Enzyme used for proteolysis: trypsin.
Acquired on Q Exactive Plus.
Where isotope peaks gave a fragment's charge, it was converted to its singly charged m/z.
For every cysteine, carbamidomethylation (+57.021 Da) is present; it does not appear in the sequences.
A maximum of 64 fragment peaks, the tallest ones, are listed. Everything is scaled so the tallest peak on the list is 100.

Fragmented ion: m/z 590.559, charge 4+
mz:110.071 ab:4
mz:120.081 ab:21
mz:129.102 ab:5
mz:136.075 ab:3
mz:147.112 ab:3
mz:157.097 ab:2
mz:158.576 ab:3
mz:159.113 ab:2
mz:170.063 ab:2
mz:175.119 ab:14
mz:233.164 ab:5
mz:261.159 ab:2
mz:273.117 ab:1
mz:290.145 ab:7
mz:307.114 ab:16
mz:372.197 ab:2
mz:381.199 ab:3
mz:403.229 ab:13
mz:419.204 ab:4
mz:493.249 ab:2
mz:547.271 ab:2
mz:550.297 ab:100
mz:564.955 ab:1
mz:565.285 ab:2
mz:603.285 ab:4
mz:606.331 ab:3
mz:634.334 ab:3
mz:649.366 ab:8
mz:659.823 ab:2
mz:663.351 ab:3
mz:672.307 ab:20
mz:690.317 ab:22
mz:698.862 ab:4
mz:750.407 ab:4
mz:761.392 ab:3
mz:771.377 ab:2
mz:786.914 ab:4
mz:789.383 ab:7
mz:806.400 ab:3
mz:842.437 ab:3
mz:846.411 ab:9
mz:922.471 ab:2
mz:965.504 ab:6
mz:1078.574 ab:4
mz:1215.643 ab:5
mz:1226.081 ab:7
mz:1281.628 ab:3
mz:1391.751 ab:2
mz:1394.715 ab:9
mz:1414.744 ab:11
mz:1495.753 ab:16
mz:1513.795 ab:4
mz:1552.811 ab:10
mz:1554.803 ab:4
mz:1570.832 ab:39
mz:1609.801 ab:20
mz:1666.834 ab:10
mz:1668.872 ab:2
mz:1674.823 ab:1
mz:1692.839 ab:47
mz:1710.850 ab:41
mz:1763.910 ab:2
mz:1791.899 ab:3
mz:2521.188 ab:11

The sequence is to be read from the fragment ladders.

For the precursor at m/z 590.559 in charge state 4+, the neutral mass is 2358.207 Da.

Starting from water plus a proton (19.018), the y series reads from the C-terminus:
y1 175.119: +156.101 = R
y2 290.145: +115.026 = D
y3 403.229: +113.084 = L/I
y4 550.297: +147.068 = F
y5 649.366: +99.069 = V
y6 750.407: +101.041 = T
y8 965.504: +215.097 = possibly N + T, or Q + S (order not shown)
y9 1078.574: +113.070 = L/I
y10 1215.643: +137.069 = H
y12 1414.744: +199.101 = possibly A + Q (order not shown)
y13 1513.795: +99.051 = V
y14 1570.832: +57.037 = G
Spacing between the final y ion and MH+: 788.38 = a stretch that the mass alone does not identify

Stepping through the b ions from the N-terminus, beginning from a proton (1.007):
b(n) 419.204: +418.197 = a stretch that the mass alone does not identify
b(n) 603.285: +184.081 = possibly P + S (order not shown)
b(n) 690.317: +87.032 = S
b(n) 789.383: +99.066 = V
b(n) 846.411: +57.028 = G
b(n) 1281.628: +435.217 = a stretch that the mass alone does not identify
b(n) 1394.715: +113.087 = L/I
b(n) 1495.753: +101.038 = T
b(n) 1609.801: +114.048 = N
b(n) 1710.850: +101.049 = T

That gives (418.197 Da)(184.081 Da)SVGV(199.101 Da)HLTNTVFLDR; these steps do not settle the rest. L = Leu or Ile.

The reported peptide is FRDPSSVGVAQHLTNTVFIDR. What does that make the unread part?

418.197: FRD, 418.196 by calculation
184.081: PS, 184.085 by calculation
199.101: AQ, 199.096 by calculation
The whole peptide comes to 2358.208 Da, against 2358.207 measured.

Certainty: very high
Peaks accounted for:
550.297	y4
1692.839	b16-H2O
1710.850	b16
1570.832	y14
690.317	b6
120.081	Imm-F
1609.801	b15
672.307	b6-H2O
1495.753	b14
175.119	y1
403.229	y3
1414.744	y12
1552.811	y14-H2O
1394.715	b13
846.411	b8
649.366	y5
290.145	y2
789.383	b7
965.504	y8
1215.643	y10
233.164	FI-CO internal
129.102	VG-CO internal
1513.795	y13
603.285	b5
419.204	b3
1078.574	y9
750.407	y6
698.862	y12-H2O^2+
110.071	Imm-H
1791.899	b17-H2O
663.351	y11-H2O^2+
1281.628	b12
761.392	a7
771.377	b7-H2O
922.471	y17^2+
157.097	VG internal
261.159	FI internal
273.117	y2-NH3